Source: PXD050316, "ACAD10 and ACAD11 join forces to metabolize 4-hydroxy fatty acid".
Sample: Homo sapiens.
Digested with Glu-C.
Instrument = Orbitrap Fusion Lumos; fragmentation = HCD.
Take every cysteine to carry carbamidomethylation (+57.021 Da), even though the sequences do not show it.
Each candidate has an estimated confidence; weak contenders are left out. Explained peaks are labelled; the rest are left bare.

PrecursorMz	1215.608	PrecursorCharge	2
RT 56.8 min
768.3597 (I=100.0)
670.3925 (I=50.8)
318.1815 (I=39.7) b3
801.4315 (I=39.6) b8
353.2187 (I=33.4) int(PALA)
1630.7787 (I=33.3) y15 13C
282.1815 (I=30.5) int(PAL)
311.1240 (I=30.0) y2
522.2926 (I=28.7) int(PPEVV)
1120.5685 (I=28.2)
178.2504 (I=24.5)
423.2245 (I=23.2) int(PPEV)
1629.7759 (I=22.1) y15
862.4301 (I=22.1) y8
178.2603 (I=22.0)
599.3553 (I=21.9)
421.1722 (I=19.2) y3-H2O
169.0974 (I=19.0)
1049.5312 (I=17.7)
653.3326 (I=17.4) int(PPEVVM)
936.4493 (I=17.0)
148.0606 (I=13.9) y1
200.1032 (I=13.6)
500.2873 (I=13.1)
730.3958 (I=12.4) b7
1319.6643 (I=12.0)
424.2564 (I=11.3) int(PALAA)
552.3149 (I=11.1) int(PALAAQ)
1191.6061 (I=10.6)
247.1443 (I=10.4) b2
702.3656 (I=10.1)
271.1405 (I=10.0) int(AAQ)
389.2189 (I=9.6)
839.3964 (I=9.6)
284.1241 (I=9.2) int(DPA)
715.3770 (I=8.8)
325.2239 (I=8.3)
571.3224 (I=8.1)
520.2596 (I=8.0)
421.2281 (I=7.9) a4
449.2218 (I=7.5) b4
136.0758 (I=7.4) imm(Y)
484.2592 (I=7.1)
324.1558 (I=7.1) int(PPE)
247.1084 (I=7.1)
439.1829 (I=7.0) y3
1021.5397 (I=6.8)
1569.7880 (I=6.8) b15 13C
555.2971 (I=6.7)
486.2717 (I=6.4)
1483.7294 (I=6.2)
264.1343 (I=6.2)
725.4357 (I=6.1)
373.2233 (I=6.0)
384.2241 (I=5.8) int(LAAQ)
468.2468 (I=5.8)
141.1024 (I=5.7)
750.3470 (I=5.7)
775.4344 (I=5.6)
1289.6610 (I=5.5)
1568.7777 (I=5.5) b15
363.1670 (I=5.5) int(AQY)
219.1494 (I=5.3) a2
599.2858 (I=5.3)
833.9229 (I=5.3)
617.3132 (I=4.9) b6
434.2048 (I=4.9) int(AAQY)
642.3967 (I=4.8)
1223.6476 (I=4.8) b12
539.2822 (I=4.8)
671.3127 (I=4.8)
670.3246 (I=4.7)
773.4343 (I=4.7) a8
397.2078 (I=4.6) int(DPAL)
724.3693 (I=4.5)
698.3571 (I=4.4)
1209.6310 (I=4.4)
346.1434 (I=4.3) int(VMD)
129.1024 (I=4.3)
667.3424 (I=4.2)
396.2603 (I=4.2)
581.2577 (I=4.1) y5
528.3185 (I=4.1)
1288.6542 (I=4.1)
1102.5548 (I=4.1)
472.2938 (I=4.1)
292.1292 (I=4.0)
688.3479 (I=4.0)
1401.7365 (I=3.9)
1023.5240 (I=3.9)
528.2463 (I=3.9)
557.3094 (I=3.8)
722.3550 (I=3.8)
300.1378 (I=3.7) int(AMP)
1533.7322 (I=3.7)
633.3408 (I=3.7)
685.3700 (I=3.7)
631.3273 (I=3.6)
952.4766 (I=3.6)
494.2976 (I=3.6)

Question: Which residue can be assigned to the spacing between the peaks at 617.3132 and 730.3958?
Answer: Gap: 113.0826 | Match: leucine or isoleucine (L/I) | Residue mass: 113.0841

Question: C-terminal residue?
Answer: Glutamate, symbol E.

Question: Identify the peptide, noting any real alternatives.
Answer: FVAMPALAPPEVVMDPALAAQYE
Confidence: confident, 99%

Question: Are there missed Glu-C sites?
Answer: 1; cleavage was missed after E11.

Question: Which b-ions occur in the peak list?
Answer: b2, b3, b4, b6, b7, b8, b12 and b15.

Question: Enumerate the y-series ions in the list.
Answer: y1, y2, y3, y5, y8 and y15.

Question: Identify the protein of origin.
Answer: GTP-binding nuclear protein Ran (RAN, P62826), residues 176 to 198.